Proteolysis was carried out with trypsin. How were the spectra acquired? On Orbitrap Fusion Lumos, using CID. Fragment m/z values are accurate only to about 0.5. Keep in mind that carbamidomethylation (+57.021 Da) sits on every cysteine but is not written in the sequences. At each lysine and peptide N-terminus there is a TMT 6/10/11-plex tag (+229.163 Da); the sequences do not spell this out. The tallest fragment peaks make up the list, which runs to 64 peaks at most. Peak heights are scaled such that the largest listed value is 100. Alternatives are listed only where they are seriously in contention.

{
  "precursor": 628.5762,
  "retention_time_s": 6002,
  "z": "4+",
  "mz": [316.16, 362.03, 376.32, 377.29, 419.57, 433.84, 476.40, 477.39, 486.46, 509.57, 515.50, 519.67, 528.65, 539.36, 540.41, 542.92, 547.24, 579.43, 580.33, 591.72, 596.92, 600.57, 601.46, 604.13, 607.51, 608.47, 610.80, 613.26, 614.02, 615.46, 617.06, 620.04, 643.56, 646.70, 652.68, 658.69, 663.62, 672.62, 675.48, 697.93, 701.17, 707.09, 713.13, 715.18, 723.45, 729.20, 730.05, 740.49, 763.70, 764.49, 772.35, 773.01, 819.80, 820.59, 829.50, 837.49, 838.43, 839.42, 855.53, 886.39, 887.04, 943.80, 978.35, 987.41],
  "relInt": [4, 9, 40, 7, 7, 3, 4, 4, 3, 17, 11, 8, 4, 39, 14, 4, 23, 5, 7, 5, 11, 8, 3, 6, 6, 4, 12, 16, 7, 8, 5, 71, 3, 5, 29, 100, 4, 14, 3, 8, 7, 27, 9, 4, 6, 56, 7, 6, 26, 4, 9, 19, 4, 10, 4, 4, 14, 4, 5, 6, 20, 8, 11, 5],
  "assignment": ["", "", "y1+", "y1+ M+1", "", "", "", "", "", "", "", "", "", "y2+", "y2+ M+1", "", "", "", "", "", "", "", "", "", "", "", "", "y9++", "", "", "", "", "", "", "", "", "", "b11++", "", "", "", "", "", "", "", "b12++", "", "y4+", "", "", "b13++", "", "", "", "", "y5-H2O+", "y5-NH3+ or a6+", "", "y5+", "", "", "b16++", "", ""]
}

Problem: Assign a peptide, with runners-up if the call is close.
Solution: IIHGSESMDSGISLDNSYK
Probability: 0.99

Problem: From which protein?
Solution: Caspase-3 (CASP3, P42574), residues 20 to 38.

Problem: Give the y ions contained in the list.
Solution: y1, y2, y4, y5 and y9.

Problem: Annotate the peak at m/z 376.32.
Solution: m/z 376.32 represents y1+, namely the last residue (K), charge 1+.